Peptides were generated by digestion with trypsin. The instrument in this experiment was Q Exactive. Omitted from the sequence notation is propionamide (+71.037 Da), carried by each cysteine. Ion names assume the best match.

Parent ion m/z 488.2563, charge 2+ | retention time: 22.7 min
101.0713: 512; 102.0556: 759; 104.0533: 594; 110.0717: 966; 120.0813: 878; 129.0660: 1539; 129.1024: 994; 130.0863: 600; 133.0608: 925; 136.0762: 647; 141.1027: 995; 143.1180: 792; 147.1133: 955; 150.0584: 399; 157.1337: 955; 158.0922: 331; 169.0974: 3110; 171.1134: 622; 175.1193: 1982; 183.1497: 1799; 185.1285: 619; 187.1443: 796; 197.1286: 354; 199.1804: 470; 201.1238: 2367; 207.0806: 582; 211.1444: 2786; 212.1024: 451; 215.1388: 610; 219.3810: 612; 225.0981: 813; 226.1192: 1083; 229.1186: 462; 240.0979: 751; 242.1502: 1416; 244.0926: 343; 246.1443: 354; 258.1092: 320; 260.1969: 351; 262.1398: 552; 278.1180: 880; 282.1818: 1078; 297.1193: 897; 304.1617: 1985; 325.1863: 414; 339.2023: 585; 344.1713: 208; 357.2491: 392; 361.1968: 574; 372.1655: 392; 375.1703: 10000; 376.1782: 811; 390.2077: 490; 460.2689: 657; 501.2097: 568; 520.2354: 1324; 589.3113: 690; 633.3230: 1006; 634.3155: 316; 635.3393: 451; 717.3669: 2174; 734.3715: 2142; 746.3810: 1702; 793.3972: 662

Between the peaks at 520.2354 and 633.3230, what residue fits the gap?
The two peaks differ by 113.0876; this matches leucine or isoleucine (L/I), residue mass 113.0841.

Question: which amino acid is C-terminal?
Arginine, symbol R.

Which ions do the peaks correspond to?
101.0713 (a2), 102.0556 (immonium E), 129.0660 (b2), 158.0922 (y1-NH3), 175.1193 (y1), 242.1502 (b3), 304.1617 (y2), 325.1863 (b4-H2O), 520.2354 (y4), 633.3230 (y5), 734.3715 (y6)

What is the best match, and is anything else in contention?
AGITITDER - 0.90

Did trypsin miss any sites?
It has none.

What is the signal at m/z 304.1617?
m/z 304.1617 is due to y2, that is, the last 2 residues (ER), charge 1+.